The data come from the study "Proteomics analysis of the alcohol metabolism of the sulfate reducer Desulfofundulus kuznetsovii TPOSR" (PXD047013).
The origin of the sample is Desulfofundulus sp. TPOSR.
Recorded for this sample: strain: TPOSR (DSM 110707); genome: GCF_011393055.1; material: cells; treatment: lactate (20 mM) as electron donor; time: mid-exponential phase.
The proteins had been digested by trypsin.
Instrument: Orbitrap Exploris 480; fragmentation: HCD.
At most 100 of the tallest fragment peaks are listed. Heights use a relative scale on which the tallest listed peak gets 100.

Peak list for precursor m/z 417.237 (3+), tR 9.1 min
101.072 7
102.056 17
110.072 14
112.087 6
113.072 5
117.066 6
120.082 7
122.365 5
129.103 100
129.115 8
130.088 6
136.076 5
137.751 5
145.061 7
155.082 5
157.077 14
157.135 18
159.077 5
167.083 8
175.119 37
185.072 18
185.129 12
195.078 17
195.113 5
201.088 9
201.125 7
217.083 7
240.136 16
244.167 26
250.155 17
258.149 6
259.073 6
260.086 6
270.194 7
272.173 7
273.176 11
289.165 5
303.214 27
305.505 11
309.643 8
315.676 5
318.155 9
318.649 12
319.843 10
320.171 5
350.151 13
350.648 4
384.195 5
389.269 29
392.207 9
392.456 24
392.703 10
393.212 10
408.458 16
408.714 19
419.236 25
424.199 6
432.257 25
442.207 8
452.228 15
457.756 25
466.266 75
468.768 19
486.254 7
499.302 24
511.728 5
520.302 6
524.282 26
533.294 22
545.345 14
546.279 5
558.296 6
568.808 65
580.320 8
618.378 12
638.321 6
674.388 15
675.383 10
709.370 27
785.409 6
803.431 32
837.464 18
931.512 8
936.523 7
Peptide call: LAEVKEKYGGR, 99%
Molecular formula: C55H92N16O17
Intensity explained: 28%
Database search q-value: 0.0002
From protein: Thiosulfate reductase / polysulfide reductase chain A (SAMN02745219_00144, A0A1M6AHT1)
Location: 90-100
Precursor neutral mass: 1248.689 Da
Residues the ladder does not order: none
Assigned peaks: 568.808 [y10(2+)], 175.119 [y1], 709.370 [y6], 524.282 [y9-H2O(2+)], 419.236 [y7(2+)], 533.294 [y9(2+)], 468.768 [y8(2+)], 157.135 [a2], 837.464 [y7], 102.056 [Imm-E], 452.228 [y4], 185.129 [b2], 580.320 [y5], 129.115 [Imm-R], 936.523 [y8], 112.087 [Imm-R-NH3], 136.076 [Imm-Y], 289.165 [y3]